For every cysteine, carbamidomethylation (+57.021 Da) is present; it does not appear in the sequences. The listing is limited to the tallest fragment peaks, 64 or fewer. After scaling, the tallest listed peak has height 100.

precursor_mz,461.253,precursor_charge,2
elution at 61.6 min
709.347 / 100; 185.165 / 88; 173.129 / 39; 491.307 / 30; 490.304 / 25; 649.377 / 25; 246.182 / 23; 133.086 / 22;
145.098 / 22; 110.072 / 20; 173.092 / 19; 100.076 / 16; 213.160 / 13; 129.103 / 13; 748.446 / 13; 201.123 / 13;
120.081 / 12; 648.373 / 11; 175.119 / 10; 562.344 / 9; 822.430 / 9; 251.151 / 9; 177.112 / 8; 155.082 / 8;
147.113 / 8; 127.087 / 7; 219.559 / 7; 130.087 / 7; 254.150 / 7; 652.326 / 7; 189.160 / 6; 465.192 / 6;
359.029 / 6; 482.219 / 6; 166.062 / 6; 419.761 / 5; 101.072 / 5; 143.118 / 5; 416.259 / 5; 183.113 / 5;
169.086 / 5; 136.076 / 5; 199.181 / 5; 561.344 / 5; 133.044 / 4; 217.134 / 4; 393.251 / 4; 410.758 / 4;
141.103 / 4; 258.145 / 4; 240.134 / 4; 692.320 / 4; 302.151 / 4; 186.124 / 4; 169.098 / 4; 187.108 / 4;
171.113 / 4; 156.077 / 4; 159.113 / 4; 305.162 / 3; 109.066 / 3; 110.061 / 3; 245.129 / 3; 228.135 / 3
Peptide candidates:
1) VIGGICFR - 99%
Modifications: only the fixed ones; Elemental formula: C41H68N12O10S; Theoretical neutral mass: 920.4902 Da; Intensity explained: 35%; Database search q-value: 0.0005
Annotated peaks:
imm. F 120.081
imm. C(cam) 133.044
y1+ 175.119
a2+ 185.165
b2+ 213.160
int. IGG 228.135
y2-NH3+ 305.162
y3-NH3+ 465.192
y3+ 482.219
y5+ 652.326
y6-NH3+ 692.320
y6+ 709.347
y7+ 822.430

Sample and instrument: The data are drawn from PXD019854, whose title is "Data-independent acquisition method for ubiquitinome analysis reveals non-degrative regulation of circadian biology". The sample was sourced from Homo sapiens. Conditions of this sample: strain: U2OS; material: cells; treatment: MG132 (proteasome inhibitor); dose: 10 µM; time: 4 h; medium: DMEM with 10% fetal bovine serum; extract: diGly (K-ε-GG) antibody enrichment; fraction: pool P2. Cleavage enzyme: trypsin. Instrument and fragmentation method: Q Exactive, HCD.